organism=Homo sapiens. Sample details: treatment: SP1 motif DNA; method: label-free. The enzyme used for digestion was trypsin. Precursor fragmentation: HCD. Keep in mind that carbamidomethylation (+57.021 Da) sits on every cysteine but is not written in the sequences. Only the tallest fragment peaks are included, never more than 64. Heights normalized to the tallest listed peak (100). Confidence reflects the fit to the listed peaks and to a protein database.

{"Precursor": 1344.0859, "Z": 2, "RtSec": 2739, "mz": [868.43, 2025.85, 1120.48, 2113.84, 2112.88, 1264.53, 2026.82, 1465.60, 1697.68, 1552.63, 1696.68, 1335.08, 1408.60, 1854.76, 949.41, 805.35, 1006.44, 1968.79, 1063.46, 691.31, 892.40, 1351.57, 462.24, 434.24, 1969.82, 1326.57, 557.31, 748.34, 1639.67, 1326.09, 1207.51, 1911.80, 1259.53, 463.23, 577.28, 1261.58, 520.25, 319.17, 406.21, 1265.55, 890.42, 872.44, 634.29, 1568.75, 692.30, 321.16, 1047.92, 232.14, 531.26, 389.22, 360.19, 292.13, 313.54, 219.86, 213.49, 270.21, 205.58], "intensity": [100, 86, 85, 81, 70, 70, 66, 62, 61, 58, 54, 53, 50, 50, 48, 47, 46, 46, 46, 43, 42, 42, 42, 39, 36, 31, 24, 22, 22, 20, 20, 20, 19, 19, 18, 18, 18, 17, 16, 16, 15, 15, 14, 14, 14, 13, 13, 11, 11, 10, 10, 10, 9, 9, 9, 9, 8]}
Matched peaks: 232.14 (y2), 319.17 (y3), 406.21 (y4), 463.23 (y5), 520.25 (y6), 577.28 (y7), 634.29 (y8), 691.31 (y9), 748.34 (y10), 805.35 (y11), 892.40 (y12), 949.41 (y13), 1006.44 (y14), 1063.46 (y15), 1120.48 (y16), 1207.51 (y17), 1264.53 (y18), 1351.57 (y19), 1408.60 (y20), 1465.60 (y21), 1552.63 (y22), 1639.67 (y23), 1696.68 (y24), 1854.76 (y26), 1911.80 (y27), 1968.79 (y28), 2025.85 (y29), 2112.88 (y30), 462.24 (b5), 1047.92 (y30-H2O²⁺), 557.31 (b6-H2O), 872.44 (b11-H2O), 1261.58 (b16-H2O), 434.24 (a5), 1335.08 (precursor-H2O²⁺), 292.13 (int(SGF)), 1697.68 (y24+i)
Sequences that fit: {"IGSGFLSGGGGTGSSGGSGSGGGGSGGGGGGGSSGR": "fairly high"}
PTMs: none
Formula: C102H163N39O47
Share of listed intensity explained: 74%
From protein: Zinc finger protein 281 (ZNF281, Q9Y2X9)
Protein's organism: Homo sapiens
Order not shown by the fragments: I1-F5, G11-T12, G35-R36